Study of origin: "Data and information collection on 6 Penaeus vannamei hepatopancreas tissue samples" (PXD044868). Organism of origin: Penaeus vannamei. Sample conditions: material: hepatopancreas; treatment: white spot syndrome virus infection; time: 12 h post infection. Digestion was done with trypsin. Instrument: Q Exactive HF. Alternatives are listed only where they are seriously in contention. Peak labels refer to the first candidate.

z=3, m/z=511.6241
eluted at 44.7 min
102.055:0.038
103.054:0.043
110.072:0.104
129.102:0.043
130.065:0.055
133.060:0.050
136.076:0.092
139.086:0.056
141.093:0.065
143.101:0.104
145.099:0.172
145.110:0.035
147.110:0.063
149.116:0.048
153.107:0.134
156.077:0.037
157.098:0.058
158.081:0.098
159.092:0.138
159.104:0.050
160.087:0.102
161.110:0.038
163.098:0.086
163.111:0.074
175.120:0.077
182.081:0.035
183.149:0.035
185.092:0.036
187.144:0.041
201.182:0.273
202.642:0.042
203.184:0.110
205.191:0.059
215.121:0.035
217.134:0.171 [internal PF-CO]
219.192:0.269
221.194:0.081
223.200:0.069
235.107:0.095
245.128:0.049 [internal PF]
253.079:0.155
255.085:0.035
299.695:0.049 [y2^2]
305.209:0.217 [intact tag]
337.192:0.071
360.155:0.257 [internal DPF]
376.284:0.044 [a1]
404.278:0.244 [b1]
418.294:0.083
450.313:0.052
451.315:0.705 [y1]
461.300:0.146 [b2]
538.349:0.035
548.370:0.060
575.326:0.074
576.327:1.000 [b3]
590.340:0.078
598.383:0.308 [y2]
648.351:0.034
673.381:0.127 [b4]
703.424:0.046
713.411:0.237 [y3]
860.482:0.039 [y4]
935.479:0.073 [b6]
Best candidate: [iTRAQ8plex]-VGDPFDFK[iTRAQ8plex] (0.99)
Elemental formula: C58[13C]14H109N15[15N]2O19
Theoretical neutral mass: 1531.8496 Da
Matched intensity: 49%
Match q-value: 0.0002
Protein: Aldehyde dehydrogenase domain-containing protein (C7M84_011281, A0A423T1K3)
Residues: 354-361
Order not shown by the fragments: none